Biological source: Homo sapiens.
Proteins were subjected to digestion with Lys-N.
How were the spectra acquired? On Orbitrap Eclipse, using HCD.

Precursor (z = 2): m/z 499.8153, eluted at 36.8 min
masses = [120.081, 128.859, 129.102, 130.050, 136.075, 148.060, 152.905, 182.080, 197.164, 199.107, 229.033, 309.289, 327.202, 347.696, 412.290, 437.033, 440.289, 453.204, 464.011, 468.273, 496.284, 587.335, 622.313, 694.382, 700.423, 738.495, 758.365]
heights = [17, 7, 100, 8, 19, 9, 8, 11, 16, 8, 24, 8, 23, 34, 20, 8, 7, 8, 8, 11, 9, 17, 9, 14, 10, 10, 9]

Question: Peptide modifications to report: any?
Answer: None to report.

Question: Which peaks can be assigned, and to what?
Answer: y1 +E = 148.060, y5 = 587.335, y6 +L = 700.423, b4 = 412.290, b7 +PTK = 738.495, y1-H2O = 130.050

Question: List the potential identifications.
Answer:
1. KAVLPTKLE | confident

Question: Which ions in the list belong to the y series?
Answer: y1, y5 and y6.

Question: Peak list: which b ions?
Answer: b4 and b7.

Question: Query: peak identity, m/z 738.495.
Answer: That peak, m/z 738.495, is b7: the first 7 residues (KAVLPTK), charge 1+.